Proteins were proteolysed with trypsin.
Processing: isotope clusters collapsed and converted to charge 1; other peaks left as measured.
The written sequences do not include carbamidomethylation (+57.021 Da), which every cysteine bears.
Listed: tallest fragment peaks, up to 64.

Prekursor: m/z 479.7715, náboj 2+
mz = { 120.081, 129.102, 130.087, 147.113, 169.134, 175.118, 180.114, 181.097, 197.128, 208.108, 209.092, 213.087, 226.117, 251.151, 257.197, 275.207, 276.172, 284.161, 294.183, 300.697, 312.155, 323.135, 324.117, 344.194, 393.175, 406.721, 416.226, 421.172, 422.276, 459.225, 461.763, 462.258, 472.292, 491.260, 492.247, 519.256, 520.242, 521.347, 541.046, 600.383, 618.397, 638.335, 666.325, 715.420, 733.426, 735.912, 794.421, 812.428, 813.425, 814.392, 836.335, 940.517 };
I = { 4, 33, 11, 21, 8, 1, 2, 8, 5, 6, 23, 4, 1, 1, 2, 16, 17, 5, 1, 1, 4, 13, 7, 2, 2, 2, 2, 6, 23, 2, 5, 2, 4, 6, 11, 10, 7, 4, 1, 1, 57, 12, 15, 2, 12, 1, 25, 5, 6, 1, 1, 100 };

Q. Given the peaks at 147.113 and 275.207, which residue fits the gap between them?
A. For a gap of 128.094, the match is lysine (K), with residue mass 128.095.

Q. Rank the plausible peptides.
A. QPDPVFKK 0.99

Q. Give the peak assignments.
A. 147.113 (y1 +K) | 275.207 (y2 +K) | 422.276 (y3 +F) | 521.347 (y4 +V) | 618.397 (y5 +P) | 733.426 (y6 +D) | 226.117 (b2 +QP) | 812.428 (b7) | 406.721 (b7^2) | 129.102 (y1-H2O) | 130.087 (y1-NH3) | 257.197 (y2-H2O) | 715.420 (y6-H2O) | 208.108 (b2-H2O) | 209.092 (b2-NH3) | 323.135 (b3-H2O) | 324.117 (b3-NH3) | 421.172 (b4-NH3) | 519.256 (b5-H2O) | 520.242 (b5-NH3) | 666.325 (b6-H2O) | 794.421 (b7-H2O) | 169.134 (PV-CO internal) | 197.128 (PV internal) | 213.087 (PD internal) | 276.172 (FK internal) | 312.155 (DPV internal) | 344.194 (PVF internal) | 459.225 (DPVF internal) | 472.292 (PVFK internal) | 120.081 (immonium F)

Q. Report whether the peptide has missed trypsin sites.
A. Total missed: 1 (after K7).

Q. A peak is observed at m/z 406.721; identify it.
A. m/z 406.721 corresponds to b7^2, i.e. the first 7 residues (QPDPVFK), charge 2+.

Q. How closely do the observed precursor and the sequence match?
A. With a calculated m/z of 479.7715, the error comes to +0.1 ppm.

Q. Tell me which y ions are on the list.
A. y1, y2, y3, y4, y5 and y6.